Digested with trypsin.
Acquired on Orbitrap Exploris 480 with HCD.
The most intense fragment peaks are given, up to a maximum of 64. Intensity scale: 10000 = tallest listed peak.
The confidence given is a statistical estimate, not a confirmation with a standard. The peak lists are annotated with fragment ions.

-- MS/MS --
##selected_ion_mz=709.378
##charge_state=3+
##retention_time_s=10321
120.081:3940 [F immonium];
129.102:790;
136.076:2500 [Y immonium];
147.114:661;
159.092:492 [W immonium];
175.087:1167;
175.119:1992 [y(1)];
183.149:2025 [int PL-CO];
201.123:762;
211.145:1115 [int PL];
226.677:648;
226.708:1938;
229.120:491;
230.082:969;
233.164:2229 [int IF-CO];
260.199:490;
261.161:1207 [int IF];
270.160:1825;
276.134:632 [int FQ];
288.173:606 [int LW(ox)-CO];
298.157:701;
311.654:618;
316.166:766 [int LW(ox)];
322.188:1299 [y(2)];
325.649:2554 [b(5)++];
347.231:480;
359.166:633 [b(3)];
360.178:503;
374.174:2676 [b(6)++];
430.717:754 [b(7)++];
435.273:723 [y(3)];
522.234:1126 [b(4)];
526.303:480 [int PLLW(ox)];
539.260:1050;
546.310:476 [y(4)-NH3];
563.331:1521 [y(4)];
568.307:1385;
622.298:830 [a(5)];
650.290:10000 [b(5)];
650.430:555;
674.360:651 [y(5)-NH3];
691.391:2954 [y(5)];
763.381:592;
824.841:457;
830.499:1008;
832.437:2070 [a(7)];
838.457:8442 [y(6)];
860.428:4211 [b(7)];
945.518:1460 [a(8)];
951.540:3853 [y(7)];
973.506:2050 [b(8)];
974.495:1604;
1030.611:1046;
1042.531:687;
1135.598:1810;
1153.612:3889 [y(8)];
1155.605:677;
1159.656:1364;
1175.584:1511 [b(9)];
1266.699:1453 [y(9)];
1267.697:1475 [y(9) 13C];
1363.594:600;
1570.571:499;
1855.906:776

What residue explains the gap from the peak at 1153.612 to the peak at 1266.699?
Gap: 113.087 | Match: leucine or isoleucine (L/I) | Residue mass: 113.084

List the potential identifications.
SRDYQPLLW(ox)IFQQLFR
Match confidence: highly likely

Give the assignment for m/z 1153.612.
m/z 1153.612 is assigned as y(8), that is, the last 8 residues (WIFQQLFR), charge 1+.

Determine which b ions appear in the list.
b3, b4, b5, b6, b7, b8 and b9.

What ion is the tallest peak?
What appears at m/z 650.290 is b(5), namely the first 5 residues (SRDYQ), charge 1+.